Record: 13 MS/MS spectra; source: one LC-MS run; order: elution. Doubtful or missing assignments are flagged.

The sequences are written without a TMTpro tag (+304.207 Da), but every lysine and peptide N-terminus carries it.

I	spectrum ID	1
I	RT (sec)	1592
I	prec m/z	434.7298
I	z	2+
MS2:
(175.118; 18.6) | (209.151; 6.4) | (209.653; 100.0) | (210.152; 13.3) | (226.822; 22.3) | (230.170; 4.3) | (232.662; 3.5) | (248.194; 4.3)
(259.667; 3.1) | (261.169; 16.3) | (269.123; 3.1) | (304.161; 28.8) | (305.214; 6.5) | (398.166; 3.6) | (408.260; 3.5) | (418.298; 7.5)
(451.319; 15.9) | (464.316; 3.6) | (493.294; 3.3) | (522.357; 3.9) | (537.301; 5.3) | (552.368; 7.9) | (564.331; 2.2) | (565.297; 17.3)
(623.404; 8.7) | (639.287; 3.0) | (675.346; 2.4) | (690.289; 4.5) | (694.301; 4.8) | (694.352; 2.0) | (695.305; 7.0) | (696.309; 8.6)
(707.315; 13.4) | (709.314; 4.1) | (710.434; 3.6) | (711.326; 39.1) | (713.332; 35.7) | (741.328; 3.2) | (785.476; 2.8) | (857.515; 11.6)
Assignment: no peptide assigned

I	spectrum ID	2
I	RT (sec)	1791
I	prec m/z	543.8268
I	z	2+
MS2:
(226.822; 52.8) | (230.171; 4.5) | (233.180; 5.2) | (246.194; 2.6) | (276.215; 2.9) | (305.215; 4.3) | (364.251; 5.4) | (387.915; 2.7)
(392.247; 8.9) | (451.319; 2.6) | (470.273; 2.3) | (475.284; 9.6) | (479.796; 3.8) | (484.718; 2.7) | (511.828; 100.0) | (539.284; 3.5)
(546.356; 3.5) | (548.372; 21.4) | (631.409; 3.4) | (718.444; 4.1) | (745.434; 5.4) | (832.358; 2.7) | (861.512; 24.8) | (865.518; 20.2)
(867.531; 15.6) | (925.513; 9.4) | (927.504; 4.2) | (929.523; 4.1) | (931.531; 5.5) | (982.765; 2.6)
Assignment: unassigned

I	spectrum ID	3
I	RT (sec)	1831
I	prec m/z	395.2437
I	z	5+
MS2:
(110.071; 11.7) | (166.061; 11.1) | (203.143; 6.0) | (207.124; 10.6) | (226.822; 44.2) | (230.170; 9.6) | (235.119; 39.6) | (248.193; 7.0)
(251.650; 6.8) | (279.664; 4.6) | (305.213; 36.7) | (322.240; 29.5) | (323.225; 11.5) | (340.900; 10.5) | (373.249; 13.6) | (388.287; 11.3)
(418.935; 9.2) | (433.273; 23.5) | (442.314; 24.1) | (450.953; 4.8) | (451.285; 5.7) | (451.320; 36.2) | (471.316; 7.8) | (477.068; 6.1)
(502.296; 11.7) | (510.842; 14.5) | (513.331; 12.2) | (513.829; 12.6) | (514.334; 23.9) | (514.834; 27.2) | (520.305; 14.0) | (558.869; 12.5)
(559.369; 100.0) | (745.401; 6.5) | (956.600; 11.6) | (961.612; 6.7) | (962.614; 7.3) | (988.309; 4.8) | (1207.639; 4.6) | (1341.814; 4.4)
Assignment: QSTPHPHKK
Confidence: 0.99
Calculated monoisotopic mass: 1971.1836 Da
Backbone bonds with an ion: 8 of 8
Identified fragments: 110.07 (Imm-H), 207.12 (int(PH-CO)), 235.12 (int(PH)), 305.21 (intact tag), 340.90 (y3³⁺), 373.25 (y4³⁺), 418.94 (y5³⁺), 433.27 (b1), 442.31 (y2²⁺), 451.29 (y6³⁺), 451.32 (y1), 502.30 (b2-H2O), 510.84 (y3²⁺), 520.31 (b2), 559.37 (y4²⁺)

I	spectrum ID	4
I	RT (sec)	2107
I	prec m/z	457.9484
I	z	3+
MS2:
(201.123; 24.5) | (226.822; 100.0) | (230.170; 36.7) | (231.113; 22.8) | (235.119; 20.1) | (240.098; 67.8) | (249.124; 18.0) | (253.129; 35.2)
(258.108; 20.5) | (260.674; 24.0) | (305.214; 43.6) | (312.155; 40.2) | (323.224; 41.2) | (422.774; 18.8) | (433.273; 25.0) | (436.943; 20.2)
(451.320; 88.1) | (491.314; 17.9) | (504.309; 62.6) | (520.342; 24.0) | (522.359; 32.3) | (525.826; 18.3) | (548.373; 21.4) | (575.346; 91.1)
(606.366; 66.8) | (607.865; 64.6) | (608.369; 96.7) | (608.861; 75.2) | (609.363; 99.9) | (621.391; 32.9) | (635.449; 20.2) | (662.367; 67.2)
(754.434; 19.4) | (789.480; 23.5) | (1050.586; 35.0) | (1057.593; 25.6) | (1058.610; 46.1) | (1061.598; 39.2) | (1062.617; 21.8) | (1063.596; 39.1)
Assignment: none found

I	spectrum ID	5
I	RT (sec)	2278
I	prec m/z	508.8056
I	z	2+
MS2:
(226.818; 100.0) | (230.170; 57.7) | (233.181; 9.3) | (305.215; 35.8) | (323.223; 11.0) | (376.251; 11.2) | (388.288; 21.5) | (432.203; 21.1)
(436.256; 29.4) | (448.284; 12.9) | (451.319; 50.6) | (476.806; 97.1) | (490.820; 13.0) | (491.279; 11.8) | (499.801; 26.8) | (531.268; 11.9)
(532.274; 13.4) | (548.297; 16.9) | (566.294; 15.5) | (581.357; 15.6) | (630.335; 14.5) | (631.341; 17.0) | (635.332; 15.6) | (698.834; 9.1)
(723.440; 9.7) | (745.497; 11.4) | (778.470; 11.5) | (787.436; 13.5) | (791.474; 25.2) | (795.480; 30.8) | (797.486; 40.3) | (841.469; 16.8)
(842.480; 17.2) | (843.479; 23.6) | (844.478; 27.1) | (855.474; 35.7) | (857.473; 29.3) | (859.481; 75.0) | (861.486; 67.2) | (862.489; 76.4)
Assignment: no reliable match

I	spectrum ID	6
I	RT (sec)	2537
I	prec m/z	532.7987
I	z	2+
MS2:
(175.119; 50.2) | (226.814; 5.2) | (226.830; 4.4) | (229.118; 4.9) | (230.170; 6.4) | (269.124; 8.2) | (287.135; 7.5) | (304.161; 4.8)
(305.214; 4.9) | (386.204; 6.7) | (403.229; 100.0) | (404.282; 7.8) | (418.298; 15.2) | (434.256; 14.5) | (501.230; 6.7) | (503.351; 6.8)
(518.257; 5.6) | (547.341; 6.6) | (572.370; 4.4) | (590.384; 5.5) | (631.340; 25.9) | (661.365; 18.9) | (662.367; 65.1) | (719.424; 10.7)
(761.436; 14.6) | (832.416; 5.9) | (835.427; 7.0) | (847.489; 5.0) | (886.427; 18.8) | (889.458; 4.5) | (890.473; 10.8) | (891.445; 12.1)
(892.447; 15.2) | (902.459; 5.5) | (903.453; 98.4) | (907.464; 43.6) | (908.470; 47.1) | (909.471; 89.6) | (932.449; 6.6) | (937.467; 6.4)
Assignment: unidentified

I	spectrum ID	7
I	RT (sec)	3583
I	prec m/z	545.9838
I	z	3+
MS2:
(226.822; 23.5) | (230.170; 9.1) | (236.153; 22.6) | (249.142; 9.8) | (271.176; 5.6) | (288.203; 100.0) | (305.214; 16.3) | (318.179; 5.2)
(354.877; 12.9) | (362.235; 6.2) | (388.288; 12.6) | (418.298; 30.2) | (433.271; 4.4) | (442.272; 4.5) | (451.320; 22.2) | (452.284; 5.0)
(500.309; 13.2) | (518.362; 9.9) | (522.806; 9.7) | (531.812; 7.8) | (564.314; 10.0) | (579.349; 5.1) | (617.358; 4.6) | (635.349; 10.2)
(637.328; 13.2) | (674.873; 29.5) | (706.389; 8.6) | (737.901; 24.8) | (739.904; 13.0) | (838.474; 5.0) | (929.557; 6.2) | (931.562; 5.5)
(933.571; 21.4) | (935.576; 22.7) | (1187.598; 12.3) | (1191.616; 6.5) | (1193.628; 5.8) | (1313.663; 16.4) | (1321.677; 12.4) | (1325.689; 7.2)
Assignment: FKDYADLR
Confidence: 0.60
Identified fragments: 271.18 (y2-NH3), 288.20 (y2), 305.21 (intact tag), 452.28 (b1), 500.31 (b3²⁺), 617.36 (b5²⁺), 637.33 (y5), 674.87 (b6²⁺)

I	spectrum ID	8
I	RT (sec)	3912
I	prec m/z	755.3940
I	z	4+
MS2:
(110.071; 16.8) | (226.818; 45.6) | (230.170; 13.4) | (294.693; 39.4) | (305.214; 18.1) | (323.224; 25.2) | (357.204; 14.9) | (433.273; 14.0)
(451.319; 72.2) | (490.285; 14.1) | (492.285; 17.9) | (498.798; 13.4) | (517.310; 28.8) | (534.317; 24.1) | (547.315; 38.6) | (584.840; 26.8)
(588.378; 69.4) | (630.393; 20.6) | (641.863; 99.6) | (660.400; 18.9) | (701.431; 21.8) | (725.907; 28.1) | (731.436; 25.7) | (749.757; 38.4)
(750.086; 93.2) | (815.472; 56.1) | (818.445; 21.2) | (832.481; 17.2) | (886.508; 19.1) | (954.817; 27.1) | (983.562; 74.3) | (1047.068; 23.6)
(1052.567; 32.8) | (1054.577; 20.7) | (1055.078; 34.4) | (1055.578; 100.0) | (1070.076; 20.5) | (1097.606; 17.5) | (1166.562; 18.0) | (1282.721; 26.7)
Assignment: none found

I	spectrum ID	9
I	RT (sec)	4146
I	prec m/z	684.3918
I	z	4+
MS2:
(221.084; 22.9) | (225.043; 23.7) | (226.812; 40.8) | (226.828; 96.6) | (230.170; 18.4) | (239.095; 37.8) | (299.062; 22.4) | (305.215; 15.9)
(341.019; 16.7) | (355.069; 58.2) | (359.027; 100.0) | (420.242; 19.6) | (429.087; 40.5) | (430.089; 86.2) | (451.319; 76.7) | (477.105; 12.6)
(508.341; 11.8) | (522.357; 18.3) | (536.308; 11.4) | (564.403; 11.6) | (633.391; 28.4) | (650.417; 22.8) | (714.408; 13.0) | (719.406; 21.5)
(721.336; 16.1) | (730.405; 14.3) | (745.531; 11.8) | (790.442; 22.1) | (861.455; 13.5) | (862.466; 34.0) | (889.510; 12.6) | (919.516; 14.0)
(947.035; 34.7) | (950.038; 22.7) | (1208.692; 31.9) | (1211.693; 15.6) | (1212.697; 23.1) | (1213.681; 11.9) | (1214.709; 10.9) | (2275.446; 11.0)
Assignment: unidentified

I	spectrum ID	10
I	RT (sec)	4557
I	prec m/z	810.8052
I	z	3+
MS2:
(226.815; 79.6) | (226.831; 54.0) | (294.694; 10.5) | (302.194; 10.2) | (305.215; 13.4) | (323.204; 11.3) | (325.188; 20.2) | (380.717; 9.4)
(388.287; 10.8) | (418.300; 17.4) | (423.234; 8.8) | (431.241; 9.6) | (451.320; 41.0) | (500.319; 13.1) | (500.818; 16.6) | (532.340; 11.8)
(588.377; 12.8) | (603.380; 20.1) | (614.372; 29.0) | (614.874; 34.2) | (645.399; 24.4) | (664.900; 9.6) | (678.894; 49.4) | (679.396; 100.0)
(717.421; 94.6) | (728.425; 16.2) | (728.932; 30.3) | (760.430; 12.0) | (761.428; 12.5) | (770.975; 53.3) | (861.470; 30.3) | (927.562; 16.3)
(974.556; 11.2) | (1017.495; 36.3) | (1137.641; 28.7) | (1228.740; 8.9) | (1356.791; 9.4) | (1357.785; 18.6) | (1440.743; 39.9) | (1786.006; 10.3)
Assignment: RGSLPIALDEVITDGHK at M+1
Confidence: 0.90
Calculated monoisotopic mass: 2428.3935 Da
Backbone bonds with an ion: 9 of 16
Identified fragments: 294.69 (y2²⁺), 305.22 (intact tag), 323.20 (y3²⁺), 380.72 (y4²⁺), 431.24 (y5²⁺), 451.32 (y1), 500.32 (b7²⁺), 500.82 (b7²⁺ M+1), 588.38 (y2), 614.37 (b9²⁺), 614.87 (b9²⁺ M+1), 645.40 (y3), 678.89 (b10²⁺), 679.40 (b10²⁺ M+1), 728.43 (b11²⁺), 728.93 (b11²⁺ M+1), 760.43 (y4), 761.43 (y4 M+1), 861.47 (y5), 974.56 (y6), 1356.79 (b10), 1357.79 (b10 M+1)

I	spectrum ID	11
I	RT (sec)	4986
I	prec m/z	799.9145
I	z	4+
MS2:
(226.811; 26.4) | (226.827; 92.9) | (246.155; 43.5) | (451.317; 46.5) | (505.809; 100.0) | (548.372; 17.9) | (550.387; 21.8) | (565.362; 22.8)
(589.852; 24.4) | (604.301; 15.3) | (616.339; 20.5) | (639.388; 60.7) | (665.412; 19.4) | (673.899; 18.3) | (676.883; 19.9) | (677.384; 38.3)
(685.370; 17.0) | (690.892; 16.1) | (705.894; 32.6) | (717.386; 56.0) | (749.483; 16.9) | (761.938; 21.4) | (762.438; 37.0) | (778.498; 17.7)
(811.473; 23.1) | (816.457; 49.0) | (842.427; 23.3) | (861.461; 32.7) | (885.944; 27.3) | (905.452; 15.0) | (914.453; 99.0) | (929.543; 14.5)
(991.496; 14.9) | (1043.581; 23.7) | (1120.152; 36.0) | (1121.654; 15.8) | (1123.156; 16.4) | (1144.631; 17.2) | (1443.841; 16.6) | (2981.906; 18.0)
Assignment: no reliable match

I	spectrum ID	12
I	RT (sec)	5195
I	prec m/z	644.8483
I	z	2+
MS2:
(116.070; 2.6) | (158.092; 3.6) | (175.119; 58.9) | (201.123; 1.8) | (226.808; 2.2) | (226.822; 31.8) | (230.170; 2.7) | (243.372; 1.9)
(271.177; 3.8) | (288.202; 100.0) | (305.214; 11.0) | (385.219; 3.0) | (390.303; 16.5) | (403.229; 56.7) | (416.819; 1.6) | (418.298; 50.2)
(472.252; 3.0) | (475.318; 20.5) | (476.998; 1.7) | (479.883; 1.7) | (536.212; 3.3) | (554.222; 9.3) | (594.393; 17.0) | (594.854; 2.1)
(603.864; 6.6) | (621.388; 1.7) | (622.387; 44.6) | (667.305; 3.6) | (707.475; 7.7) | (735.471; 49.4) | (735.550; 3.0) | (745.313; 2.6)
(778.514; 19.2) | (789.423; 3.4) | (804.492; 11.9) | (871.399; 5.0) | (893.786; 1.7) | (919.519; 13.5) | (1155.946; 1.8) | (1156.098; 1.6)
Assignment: no confident match

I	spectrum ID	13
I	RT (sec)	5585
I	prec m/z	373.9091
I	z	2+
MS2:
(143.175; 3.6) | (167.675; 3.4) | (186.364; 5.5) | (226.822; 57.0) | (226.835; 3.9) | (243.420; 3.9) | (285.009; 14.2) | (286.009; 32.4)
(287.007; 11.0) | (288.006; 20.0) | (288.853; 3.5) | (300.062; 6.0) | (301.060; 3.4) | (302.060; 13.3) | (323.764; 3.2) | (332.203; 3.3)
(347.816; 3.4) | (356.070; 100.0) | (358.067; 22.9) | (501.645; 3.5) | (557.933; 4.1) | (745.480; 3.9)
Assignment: not identified

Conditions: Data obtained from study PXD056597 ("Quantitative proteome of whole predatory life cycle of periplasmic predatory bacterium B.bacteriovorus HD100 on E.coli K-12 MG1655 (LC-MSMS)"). Organism(s): Bdellovibrio bacteriovorus HD100. Sample details: strain: HD100 and K-12 MG1655; material: cell pellet; genotype: wild type; medium: Ca/HEPES buffer. The digestion used trypsin. The mass spectrometer used for acquisition was Orbitrap Fusion Lumos.